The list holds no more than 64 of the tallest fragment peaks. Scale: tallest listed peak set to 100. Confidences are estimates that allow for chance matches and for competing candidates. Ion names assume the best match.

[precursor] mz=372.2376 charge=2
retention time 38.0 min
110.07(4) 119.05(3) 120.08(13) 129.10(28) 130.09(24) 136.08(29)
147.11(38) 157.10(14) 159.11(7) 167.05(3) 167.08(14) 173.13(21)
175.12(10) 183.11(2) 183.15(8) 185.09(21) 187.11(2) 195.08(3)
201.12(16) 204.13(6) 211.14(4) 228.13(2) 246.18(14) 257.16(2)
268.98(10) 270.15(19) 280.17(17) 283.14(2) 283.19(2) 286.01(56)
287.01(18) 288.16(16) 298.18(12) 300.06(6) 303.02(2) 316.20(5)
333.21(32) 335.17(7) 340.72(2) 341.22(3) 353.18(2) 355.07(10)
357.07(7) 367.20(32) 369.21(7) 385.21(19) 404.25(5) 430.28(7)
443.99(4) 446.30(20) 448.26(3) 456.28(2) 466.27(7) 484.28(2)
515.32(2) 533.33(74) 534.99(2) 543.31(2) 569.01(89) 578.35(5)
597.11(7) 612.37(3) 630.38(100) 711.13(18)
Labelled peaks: 129.10 [y(1)-H2O+], 130.09 [y(1)-NH3+], 147.11 [y(1)+], 183.15 [a(2)+], 211.14 [b(2)+], 246.18 [y(2)+], 270.15 [internal SLS-H2O], 280.17 [b(3)-H2O+], 288.16 [internal SLS], 298.18 [b(3)+], 333.21 [y(3)+], 385.21 [internal PSLS], 446.30 [y(4)+], 484.28 [internal PSLSV], 515.32 [y(5)-H2O+], 533.33 [y(5)+], 612.37 [y(6)-H2O+], 630.38 [y(6)+]
Peptide: LPSLSVK
Est. probability: 0.99
Molecular formula: C34H62N8O10; Calculated mass: 742.4589 Da; Share of listed intensity explained: 47%; Bond coverage: 6 of 6; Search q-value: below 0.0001; Protein: Leucine Rich Repeat protein (FUT82_15790, A0A0B7H2V0)

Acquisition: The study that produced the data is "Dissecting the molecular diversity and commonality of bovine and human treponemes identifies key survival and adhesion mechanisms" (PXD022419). Peptides were generated by digestion with trypsin. Tandem mass spectra were obtained on Q Exactive.